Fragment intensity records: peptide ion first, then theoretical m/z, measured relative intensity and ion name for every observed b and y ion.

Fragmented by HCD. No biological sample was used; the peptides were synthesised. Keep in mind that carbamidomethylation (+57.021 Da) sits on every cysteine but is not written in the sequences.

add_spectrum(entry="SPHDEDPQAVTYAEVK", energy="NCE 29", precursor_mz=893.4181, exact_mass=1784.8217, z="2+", msms={
    147.113: (0.11, "y1"),
    185.092: (0.03, "b2"),
    246.181: (0.18, "y2"),
    322.151: (0.10, "b3"),
    375.224: (0.06, "y3"),
    437.178: (0.07, "b4"),
    446.261: (0.10, "y4"),
    453.683: (0.02, "b8^2+"),
    489.202: (0.05, "b9^2+"),
    538.736: (0.02, "b10^2+"),
    553.298: (0.01, "y10^2+"),
    566.221: (0.05, "b5"),
    589.260: (0.04, "b11^2+"),
    609.324: (0.09, "y5"),
    670.791: (0.02, "b12^2+"),
    681.247: (0.17, "b6"),
    706.310: (0.03, "b13^2+"),
    710.372: (0.21, "y6"),
    770.831: (0.01, "b14^2+"),
    801.376: (1.00, "y14^2+"),
    809.440: (0.06, "y7"),
    849.902: (0.06, "y15^2+"),
    880.477: (0.07, "y8"),
    906.359: (0.04, "b8"),
    977.396: (0.06, "b9"),
    1008.536: (0.02, "y9"),
    1076.464: (0.09, "b10"),
    1105.589: (0.60, "y10"),
    1177.512: (0.04, "b11"),
    1220.616: (0.10, "y11"),
    1340.575: (0.03, "b12"),
    1349.658: (0.10, "y12"),
    1411.612: (0.02, "b13"),
    1464.685: (0.16, "y13"),
    1540.655: (0.04, "b14"),
    1601.744: (0.06, "y14"),
    1639.724: (0.01, "b15")
})

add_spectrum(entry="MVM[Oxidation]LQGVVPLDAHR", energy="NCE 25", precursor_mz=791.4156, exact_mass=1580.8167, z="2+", msms={
    175.119: (0.06, "y1"),
    231.116: (0.05, "b2"),
    312.178: (0.05, "y2"),
    378.152: (0.58, "b3"),
    383.215: (0.15, "y3"),
    491.236: (0.19, "b4"),
    498.242: (0.05, "y4"),
    602.844: (0.02, "y11^2+"),
    619.294: (0.17, "b5"),
    676.361: (0.12, "y12^2+"),
    708.379: (1.00, "y6"),
    725.895: (0.04, "y13^2+"),
    775.384: (0.23, "b7"),
    807.447: (0.53, "y7"),
    874.453: (0.25, "b8"),
    906.516: (0.15, "y8"),
    963.537: (0.83, "y9"),
    1091.596: (0.42, "y10"),
    1204.680: (0.28, "y11"),
    1407.712: (0.02, "b13")
})

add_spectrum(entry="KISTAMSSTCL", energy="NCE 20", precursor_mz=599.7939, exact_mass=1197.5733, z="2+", msms={
    132.102: (0.21, "y1"),
    242.186: (0.13, "b2"),
    292.133: (1.00, "y2"),
    329.218: (0.06, "b3"),
    393.180: (0.23, "y3"),
    430.266: (0.15, "b4"),
    454.231: (0.08, "b9^2+"),
    480.212: (0.10, "y4"),
    501.303: (0.21, "b5"),
    534.247: (0.49, "b10^2+"),
    567.244: (0.27, "y5"),
    632.344: (0.39, "b6"),
    698.285: (0.18, "y6"),
    719.376: (0.23, "b7"),
    769.322: (0.19, "y7"),
    806.408: (0.28, "b8"),
    870.370: (0.04, "y8"),
    907.455: (0.88, "b9"),
    957.402: (0.18, "y9"),
    1067.486: (0.43, "b10")
})

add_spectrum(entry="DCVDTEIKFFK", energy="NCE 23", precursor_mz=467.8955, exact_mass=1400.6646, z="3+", msms={
    147.113: (0.09, "y1"),
    276.065: (0.29, "b2"),
    294.181: (0.02, "y2"),
    341.718: (0.06, "y5^2+"),
    375.133: (0.02, "b3"),
    441.250: (0.03, "y3"),
    456.763: (0.16, "y7^2+"),
    514.277: (0.55, "y8^2+"),
    563.811: (1.00, "y9^2+"),
    569.345: (0.05, "y4"),
    643.826: (0.06, "y10^2+"),
    682.429: (0.03, "y5"),
    811.471: (0.03, "y6"),
    912.519: (0.03, "y7")
})

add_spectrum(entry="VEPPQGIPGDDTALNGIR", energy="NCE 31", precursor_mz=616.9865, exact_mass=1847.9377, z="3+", msms={
    175.119: (0.21, "y1"),
    229.118: (0.47, "b2"),
    286.679: (0.02, "y5^2+"),
    288.203: (0.04, "y2"),
    326.171: (0.09, "b3"),
    345.224: (0.25, "y3"),
    459.267: (1.00, "y4"),
    564.786: (0.12, "y11^2+"),
    572.352: (0.88, "y5"),
    608.304: (0.43, "b6"),
    643.389: (0.10, "y6"),
    721.388: (0.22, "b7"),
    744.436: (0.05, "y7"),
    762.394: (0.26, "y15^2+"),
    810.921: (0.28, "y16^2+"),
    859.463: (0.05, "y8"),
    1128.564: (0.16, "y11")
})

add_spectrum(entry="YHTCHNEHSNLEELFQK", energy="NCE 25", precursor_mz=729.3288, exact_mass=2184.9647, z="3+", msms={
    147.113: (0.16, "y1"),
    275.171: (0.10, "y2"),
    301.130: (0.82, "b2"),
    402.177: (0.10, "b3"),
    407.158: (0.02, "b6^2+"),
    422.240: (0.09, "y3"),
    471.680: (0.06, "b7^2+"),
    535.324: (0.08, "y4"),
    540.209: (0.19, "b8^2+"),
    562.208: (0.03, "b4"),
    583.725: (0.11, "b9^2+"),
    622.817: (0.13, "y10^2+"),
    640.747: (0.13, "b10^2+"),
    664.366: (0.06, "y5"),
    687.338: (0.02, "y11^2+"),
    697.289: (0.10, "b11^2+"),
    699.267: (0.02, "b5"),
    744.360: (0.06, "y12^2+"),
    761.810: (0.11, "b12^2+"),
    793.409: (0.11, "y6"),
    812.889: (0.09, "y13^2+"),
    813.310: (0.02, "b6"),
    826.331: (0.35, "b13^2+"),
    882.873: (0.34, "b14^2+"),
    892.905: (0.15, "y14^2+"),
    906.493: (0.05, "y7"),
    942.352: (0.06, "b7"),
    943.429: (1.00, "y15^2+"),
    956.408: (0.14, "b15^2+"),
    1011.958: (0.04, "y16^2+"),
    1020.437: (0.10, "b16^2+"),
    1020.536: (0.08, "y8"),
    1079.411: (0.01, "b8"),
    1107.568: (0.16, "y9"),
    1244.627: (0.03, "y10")
})

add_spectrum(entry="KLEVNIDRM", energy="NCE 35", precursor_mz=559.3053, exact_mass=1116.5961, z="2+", msms={
    150.058: (0.02, "y1"),
    242.186: (0.10, "b2"),
    306.159: (0.26, "y2"),
    371.229: (0.07, "b3"),
    421.186: (0.07, "y3"),
    470.297: (0.03, "b4"),
    484.780: (0.03, "b8^2+"),
    534.270: (0.08, "y4"),
    584.340: (0.01, "b5"),
    648.313: (0.35, "y5"),
    697.424: (0.01, "b6"),
    747.382: (0.43, "y6"),
    812.451: (0.02, "b7"),
    876.424: (1.00, "y7"),
    989.508: (0.67, "y8")
})

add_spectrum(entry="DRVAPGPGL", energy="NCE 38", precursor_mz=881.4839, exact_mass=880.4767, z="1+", msms={
    132.102: (0.04, "y1"),
    272.135: (0.29, "b2"),
    286.176: (0.71, "y3"),
    343.198: (0.40, "y4"),
    371.204: (0.09, "b3"),
    440.250: (1.00, "y5"),
    442.241: (0.25, "b4"),
    511.287: (0.16, "y6"),
    596.315: (0.06, "b6"),
    750.389: (0.08, "b8"),
    766.457: (0.42, "y8")
})

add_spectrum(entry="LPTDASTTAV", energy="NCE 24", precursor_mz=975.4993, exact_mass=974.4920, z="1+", msms={
    211.144: (0.03, "b2"),
    290.171: (0.01, "y3"),
    312.192: (0.02, "b3"),
    391.219: (0.02, "y4"),
    427.219: (0.13, "b4"),
    478.251: (0.02, "y5"),
    498.256: (0.42, "b5"),
    549.288: (0.04, "y6"),
    585.288: (0.31, "b6"),
    664.315: (0.04, "y7"),
    686.336: (0.34, "b7"),
    765.362: (0.04, "y8"),
    787.383: (0.52, "b8"),
    858.420: (1.00, "b9"),
    862.415: (0.15, "y9")
})

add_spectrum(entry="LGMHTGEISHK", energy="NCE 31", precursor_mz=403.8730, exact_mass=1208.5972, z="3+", msms={
    147.113: (0.20, "y1"),
    171.113: (0.07, "b2"),
    242.648: (0.05, "y4^2+"),
    284.172: (0.17, "y2"),
    371.204: (0.27, "y3"),
    454.733: (0.61, "y8^2+"),
    484.288: (0.11, "y4"),
    520.253: (0.09, "y9^2+"),
    540.260: (0.33, "b5"),
    548.764: (1.00, "y10^2+"),
    613.330: (0.06, "y5"),
    670.352: (0.29, "y6"),
    726.324: (0.13, "b7"),
    771.400: (0.43, "y7"),
    908.458: (0.07, "y8")
})

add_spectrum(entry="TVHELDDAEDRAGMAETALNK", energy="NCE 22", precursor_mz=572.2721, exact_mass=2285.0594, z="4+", msms={
    147.113: (0.06, "y1"),
    201.123: (0.03, "b2"),
    223.142: (0.02, "y4^2+"),
    261.156: (0.18, "y2"),
    273.666: (0.25, "y5^2+"),
    290.658: (0.02, "b5^2+"),
    338.182: (0.09, "b3"),
    338.187: (0.09, "y6^2+"),
    348.172: (0.13, "b6^2+"),
    373.706: (0.11, "y7^2+"),
    374.240: (0.34, "y3"),
    405.685: (0.21, "b7^2+"),
    441.204: (0.23, "b8^2+"),
    445.277: (0.49, "y4"),
    467.225: (0.05, "b4"),
    469.230: (0.04, "y13^3+"),
    470.548: (0.06, "b13^3+"),
    492.909: (0.03, "y14^3+"),
    505.725: (0.10, "b9^2+"),
    514.228: (0.03, "b14^3+"),
    531.251: (0.02, "y15^3+"),
    537.907: (0.09, "b15^3+"),
    546.325: (1.00, "y5"),
    580.309: (0.08, "b5"),
    580.921: (0.04, "b16^3+"),
    581.306: (0.03, "y11^2+"),
    614.604: (0.09, "b17^3+"),
    638.283: (0.02, "b18^3+"),
    638.819: (0.37, "y12^2+"),
    641.289: (0.04, "b11^2+"),
    675.367: (0.42, "y6"),
    676.807: (0.07, "b12^2+"),
    695.336: (0.17, "b6"),
    695.988: (0.03, "y19^3+"),
    703.341: (0.73, "y13^2+"),
    705.318: (0.93, "b13^2+"),
    738.859: (0.16, "y14^2+"),
    746.404: (0.23, "y7"),
    770.838: (1.00, "b14^2+"),
    796.373: (0.12, "y15^2+"),
    806.357: (0.86, "b15^2+"),
    810.363: (0.24, "b7"),
    853.886: (0.02, "y16^2+"),
    870.878: (0.48, "b16^2+"),
    881.400: (0.12, "b8"),
    921.402: (0.06, "b17^2+"),
    956.921: (0.03, "b18^2+")
})

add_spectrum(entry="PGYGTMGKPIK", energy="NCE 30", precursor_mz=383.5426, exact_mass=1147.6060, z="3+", msms={
    147.113: (0.52, "y1"),
    155.081: (0.31, "b2"),
    179.128: (0.04, "y3^2+"),
    260.197: (0.15, "y2"),
    271.687: (0.02, "y5^2+"),
    318.145: (0.16, "b3"),
    337.207: (0.05, "y6^2+"),
    357.250: (1.00, "y3"),
    375.166: (0.22, "b4"),
    387.731: (0.02, "y7^2+"),
    416.241: (0.07, "y8^2+"),
    445.215: (0.05, "b9^2+"),
    476.214: (0.18, "b5"),
    485.345: (0.07, "y4"),
    497.773: (0.04, "y9^2+"),
    526.284: (0.06, "y10^2+"),
    542.366: (0.55, "y5"),
    673.407: (0.25, "y6"),
    774.454: (0.07, "y7"),
    792.371: (0.10, "b8"),
    831.476: (0.32, "y8")
})